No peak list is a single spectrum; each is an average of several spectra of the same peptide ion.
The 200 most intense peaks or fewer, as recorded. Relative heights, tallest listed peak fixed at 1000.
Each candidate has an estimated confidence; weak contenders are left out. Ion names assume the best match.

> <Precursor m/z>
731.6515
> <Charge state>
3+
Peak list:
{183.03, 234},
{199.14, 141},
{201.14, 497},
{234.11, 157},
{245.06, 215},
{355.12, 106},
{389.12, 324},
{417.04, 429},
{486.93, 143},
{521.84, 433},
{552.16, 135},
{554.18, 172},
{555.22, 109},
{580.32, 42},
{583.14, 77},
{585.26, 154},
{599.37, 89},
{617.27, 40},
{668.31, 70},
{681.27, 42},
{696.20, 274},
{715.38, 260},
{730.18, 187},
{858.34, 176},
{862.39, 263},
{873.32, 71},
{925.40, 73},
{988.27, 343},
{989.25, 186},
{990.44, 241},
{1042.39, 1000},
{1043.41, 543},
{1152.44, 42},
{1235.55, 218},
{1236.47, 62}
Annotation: b2 at 199.14, b4 2+ at 201.14, y2 at 234.11, y10 2+ at 521.84, b6-H2O at 554.18, y5 at 599.37, y8 at 858.34, b9 at 873.32, b10 at 988.27, b10 iso1 at 989.25, y10 at 1042.39, y10 iso1 at 1043.41
Top hit: TPTTGNPGM[Oxidation]DYPSGDSDHISK
Est. probability: 90%
PTMs: oxidation on M9; Calculated mass: 2191.9328 Da; Share of listed intensity explained: 50%; Bonds covered: 8 of 20; Order not fixed by the main ion series: T1-P2, G5-M9, P12-S13, G14-S16, D17-I19, S20-K21

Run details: The analysed material came from Zea mays. The fragments were produced by HCD. Fragment m/z values are accurate only to about 0.5.